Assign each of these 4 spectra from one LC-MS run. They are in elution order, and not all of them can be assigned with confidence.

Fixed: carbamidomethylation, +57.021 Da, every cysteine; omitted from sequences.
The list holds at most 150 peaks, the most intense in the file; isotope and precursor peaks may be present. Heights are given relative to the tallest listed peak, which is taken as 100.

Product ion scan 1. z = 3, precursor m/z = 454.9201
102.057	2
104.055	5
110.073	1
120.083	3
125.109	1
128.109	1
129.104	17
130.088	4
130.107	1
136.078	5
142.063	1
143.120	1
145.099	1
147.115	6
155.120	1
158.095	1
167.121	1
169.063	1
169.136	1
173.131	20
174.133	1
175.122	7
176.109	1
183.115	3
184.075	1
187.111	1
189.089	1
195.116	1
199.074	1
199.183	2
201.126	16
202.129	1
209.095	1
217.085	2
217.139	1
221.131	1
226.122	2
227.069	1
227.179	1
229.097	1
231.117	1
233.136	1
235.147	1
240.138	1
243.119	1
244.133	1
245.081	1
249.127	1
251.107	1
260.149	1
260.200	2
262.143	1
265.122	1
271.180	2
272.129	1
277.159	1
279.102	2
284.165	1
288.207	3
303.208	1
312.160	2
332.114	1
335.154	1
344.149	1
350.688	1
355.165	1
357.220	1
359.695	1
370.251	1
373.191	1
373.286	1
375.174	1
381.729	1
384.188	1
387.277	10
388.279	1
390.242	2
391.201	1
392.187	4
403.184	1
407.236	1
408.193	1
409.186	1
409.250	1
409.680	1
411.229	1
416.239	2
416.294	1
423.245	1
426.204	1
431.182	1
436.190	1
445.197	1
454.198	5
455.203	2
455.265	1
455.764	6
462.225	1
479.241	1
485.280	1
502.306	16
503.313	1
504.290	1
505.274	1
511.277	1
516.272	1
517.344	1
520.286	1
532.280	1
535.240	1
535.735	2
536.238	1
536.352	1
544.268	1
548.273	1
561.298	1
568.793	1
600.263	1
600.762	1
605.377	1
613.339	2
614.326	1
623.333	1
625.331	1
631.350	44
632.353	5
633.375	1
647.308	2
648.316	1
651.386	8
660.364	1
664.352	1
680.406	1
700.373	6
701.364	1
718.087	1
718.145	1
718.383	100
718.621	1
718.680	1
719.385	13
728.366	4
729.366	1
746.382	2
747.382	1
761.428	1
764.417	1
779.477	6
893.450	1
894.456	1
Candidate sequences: {"IIDKFVN[Deamidated]GEQAK": "85%"}
Monoisotopic mass: 1361.7191 Da | Mass error: +14.2 ppm | Share of listed intensity explained: 17%
Peak annotations:
147.12: y1
532.28: y5
647.31: y6
746.38: y7
893.45: y8
511.28: y9(2+)
568.79: y10(2+)
625.33: y11(2+)
227.18: b2
416.24: b7(2+)
129.10: y1-H2O
130.09: y1-NH3
201.13: y2-NH3
728.37: y7-H2O
407.24: b7-H2O(2+)
199.18: a2
102.06: imm. E
120.08: imm. F
130.11: y1-H2O isotope
202.13: y2-NH3 isotope
648.32: y6 isotope
729.37: y7-H2O isotope
747.38: y7 isotope
894.46: y8 isotope

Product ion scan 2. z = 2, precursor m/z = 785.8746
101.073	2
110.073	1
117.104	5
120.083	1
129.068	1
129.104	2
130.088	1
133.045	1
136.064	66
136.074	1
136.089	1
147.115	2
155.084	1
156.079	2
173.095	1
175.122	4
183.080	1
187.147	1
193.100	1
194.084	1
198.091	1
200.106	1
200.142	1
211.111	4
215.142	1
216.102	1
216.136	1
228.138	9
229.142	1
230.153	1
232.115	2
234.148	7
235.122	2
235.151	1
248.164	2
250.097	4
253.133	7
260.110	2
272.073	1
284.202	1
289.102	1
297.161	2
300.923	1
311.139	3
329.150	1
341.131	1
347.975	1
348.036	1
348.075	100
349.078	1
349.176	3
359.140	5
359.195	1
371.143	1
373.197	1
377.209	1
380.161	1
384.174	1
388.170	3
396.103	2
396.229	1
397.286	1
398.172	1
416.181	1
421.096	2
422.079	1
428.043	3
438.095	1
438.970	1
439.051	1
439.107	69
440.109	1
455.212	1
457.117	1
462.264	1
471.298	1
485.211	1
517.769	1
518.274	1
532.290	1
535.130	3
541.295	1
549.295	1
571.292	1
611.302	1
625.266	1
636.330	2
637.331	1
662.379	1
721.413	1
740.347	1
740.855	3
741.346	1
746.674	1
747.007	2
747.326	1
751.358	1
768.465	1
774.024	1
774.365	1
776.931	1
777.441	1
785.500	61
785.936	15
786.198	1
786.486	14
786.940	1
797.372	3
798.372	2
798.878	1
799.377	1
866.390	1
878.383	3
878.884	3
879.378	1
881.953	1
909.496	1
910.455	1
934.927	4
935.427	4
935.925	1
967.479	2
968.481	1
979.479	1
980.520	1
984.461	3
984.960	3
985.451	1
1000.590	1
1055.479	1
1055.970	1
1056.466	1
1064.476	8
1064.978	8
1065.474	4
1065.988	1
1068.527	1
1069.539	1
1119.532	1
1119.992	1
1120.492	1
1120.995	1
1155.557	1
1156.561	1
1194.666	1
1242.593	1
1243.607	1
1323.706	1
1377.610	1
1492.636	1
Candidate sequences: {"EAQSSTGIGEGVAMPH": "90%"}
Monoisotopic mass: 1569.7093 Da | Mass error: +16.1 ppm | Share of listed intensity explained: 7%
Peak annotations:
156.08: y1
253.13: y2
384.17: y3
455.21: y4
611.30: y6
740.35: y7
797.37: y8
910.46: y9
967.48: y10
1068.53: y11
1155.56: y12
1242.59: y13
329.15: b3
416.18: b4
774.37: b8
235.12: y2-H2O
183.08: b2-H2O
311.14: b3-H2O
398.17: b4-H2O
485.21: b5-H2O
173.10: a2
101.07: imm. Q
110.07: imm. H
798.37: y8 isotope
799.38: y8 2nd isotope
968.48: y10 isotope
1069.54: y11 isotope
1156.56: y12 isotope
1243.61: y13 isotope

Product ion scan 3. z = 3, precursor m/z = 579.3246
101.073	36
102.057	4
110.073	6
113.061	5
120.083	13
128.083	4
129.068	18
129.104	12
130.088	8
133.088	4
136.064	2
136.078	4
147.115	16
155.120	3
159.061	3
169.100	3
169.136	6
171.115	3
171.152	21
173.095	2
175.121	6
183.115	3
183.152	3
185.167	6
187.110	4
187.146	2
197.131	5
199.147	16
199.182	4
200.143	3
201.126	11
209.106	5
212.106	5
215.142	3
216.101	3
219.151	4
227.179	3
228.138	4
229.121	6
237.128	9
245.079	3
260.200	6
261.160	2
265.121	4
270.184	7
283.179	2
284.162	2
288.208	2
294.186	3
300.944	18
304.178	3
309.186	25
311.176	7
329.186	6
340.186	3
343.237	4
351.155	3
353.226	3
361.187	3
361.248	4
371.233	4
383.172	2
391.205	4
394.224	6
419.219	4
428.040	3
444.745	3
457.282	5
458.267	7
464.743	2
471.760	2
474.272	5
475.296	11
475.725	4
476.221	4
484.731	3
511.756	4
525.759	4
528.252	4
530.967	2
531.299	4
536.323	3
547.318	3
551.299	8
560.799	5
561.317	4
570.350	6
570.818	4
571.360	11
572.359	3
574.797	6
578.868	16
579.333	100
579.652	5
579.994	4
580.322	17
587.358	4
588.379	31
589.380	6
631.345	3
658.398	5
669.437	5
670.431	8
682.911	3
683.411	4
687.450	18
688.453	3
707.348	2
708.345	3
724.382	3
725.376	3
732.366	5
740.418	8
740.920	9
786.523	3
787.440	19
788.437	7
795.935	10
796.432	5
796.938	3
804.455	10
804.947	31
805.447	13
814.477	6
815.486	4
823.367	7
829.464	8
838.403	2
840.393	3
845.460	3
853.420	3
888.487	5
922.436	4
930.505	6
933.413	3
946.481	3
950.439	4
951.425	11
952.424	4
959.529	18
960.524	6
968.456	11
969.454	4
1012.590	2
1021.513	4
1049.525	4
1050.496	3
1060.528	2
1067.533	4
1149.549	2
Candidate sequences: {"GAQDRPVED[Dehydrated]VVINTIK": "55%", "GAQDRPVE[Dehydrated]DVVINTIK": "30%"}
The peaks do not settle the modification site.
Protein: Peptidyl-prolyl cis-trans isomerase (BTBSAS_220004, A0A1D2LSK3) | Protein positions: 178-193
Peak annotations (top candidate):
147.12: y1
260.20: y2
361.25: y3
475.30: y4
588.38: y5
687.45: y6
786.52: y7
1012.59: y9
682.91: y12(2+)
740.42: y13(2+)
804.46: y14(2+)
129.07: b2
528.25: b5
724.38: b7
853.42: b8
950.44: b9
475.73: b9(2+)
1049.53: b10
574.80: b11(2+)
631.35: b12(2+)
129.10: y1-H2O
130.09: y1-NH3
343.24: y3-H2O
457.28: y4-H2O
458.27: y4-NH3
571.36: y5-NH3
669.44: y6-H2O
670.43: y6-NH3
547.32: y10-H2O(2+)
795.94: y14-NH3(2+)
707.35: b7-NH3
933.41: b9-NH3
101.07: a2
1021.51: a10
311.18: internal-INT-H2O
329.19: internal-INT
102.06: imm. E
572.36: y5-NH3 isotope
589.38: y5 isotope
683.41: y12(2+) isotope
688.45: y6 isotope
740.92: y13(2+) isotope
796.43: y14-NH3(2+) isotope
796.94: y14-NH3(2+) 2nd isotope

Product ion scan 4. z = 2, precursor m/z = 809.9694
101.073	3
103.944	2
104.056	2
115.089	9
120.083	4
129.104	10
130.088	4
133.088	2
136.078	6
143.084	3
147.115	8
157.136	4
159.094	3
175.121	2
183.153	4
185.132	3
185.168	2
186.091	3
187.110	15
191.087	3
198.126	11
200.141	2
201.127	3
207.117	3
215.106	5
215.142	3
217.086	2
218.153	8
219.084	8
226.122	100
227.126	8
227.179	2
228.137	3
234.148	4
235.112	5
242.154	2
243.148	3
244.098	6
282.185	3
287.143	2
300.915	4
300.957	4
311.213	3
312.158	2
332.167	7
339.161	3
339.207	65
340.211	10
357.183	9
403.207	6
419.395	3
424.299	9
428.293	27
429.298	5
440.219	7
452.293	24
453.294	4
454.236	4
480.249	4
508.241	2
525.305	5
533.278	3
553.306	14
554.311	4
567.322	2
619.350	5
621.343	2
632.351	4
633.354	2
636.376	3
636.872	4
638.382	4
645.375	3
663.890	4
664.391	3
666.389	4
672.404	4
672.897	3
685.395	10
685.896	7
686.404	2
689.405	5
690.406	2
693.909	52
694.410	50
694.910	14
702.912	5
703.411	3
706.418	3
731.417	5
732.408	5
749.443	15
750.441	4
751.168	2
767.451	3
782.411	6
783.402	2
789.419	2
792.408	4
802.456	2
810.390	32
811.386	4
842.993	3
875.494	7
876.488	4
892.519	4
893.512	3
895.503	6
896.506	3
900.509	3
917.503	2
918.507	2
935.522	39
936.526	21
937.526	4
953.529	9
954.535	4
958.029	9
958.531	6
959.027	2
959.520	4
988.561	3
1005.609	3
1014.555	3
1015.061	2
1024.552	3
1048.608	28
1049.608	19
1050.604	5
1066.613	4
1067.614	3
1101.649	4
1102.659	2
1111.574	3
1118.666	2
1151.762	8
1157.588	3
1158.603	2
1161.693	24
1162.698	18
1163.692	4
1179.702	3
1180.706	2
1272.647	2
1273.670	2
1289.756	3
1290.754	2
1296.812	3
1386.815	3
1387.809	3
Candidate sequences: no reliable match

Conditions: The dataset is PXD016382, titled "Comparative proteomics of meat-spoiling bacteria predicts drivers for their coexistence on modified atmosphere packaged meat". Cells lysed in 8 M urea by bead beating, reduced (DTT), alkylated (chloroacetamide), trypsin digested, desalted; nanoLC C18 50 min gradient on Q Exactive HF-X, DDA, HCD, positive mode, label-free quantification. The sample: material: bacterial cells; medium: meat simulation medium; time: exponential growth phase. Protease: trypsin. The instrument was Q Exactive HF-X, and the fragmentation method was HCD.